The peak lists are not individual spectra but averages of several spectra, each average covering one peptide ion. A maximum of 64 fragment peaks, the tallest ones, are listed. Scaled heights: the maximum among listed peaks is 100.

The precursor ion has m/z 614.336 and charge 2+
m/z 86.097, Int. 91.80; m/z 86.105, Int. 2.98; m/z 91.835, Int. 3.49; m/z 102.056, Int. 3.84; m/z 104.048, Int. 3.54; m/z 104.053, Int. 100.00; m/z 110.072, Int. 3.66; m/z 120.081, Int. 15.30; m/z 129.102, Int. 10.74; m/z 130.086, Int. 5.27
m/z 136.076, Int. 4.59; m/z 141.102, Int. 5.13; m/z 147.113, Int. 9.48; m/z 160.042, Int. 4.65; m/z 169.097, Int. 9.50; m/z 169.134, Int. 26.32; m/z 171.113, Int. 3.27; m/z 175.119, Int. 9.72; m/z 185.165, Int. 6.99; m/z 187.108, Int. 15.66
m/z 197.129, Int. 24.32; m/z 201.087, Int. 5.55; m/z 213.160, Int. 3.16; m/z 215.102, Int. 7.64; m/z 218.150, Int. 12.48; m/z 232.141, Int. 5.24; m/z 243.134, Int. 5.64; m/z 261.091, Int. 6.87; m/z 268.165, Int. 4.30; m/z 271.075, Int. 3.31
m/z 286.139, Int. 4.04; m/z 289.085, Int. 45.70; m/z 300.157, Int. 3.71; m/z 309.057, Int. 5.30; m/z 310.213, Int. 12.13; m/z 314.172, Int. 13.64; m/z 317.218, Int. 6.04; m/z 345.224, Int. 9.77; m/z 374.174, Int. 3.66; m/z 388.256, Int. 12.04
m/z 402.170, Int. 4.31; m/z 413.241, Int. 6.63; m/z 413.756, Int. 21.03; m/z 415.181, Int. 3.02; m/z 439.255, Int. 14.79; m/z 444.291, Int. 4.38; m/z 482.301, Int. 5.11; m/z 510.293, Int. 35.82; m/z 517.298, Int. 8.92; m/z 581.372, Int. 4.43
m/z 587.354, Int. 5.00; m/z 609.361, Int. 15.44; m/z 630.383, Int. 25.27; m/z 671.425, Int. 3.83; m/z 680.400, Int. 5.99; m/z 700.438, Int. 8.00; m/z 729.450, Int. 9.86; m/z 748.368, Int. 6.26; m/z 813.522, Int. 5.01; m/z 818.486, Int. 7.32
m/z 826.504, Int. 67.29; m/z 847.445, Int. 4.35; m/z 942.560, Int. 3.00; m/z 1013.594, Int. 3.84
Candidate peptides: {"[Formyl]-EMLPVLEAVAK": "99%"}
Modifications: formylation on the N-terminus
Chemical formula: C55H94N12O17S
Calculated monoisotopic mass: 1226.6581 Da
Matched intensity: 77%
Bond coverage: 9 of 10
Source protein: Chaperonin GroEL (groEL, P0A6F5)
Stretches of unproven order: E1-M2
Assigned peaks: 86.097 = imm(L/I) | 102.056 = imm(E) | 104.053 = imm(M) | 129.102 = y(1)-H2O+ | 130.086 = y(1)-NH3+ | 147.113 = y(1)+ | 169.134 = PV-CO internal | 171.113 = AV internal | 185.165 = VL-CO internal | 197.129 = PV internal | 201.087 = EA internal | 213.160 = VL internal | 218.150 = y(2)+ | 243.134 = LE internal | 261.091 = a(2)+ | 271.075 = b(2)-H2O+ | 289.085 = b(2)+ | 300.157 = EAV internal | 310.213 = LPV internal | 314.172 = LEA internal | 317.218 = y(3)+ | 374.174 = a(3)+ | 388.256 = y(4)+ | 402.170 = b(3)+ | 413.241 = VLEA internal | 413.756 = y(8)++ | 439.255 = PVLE internal | 510.293 = PVLEA internal | 517.298 = y(5)+ | 609.361 = PVLEAV internal | 630.383 = y(6)+ | 729.450 = y(7)+ | 826.504 = y(8)+

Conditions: Sampled organism(s): Escherichia coli. The spectra were recorded with HCD fragmentation.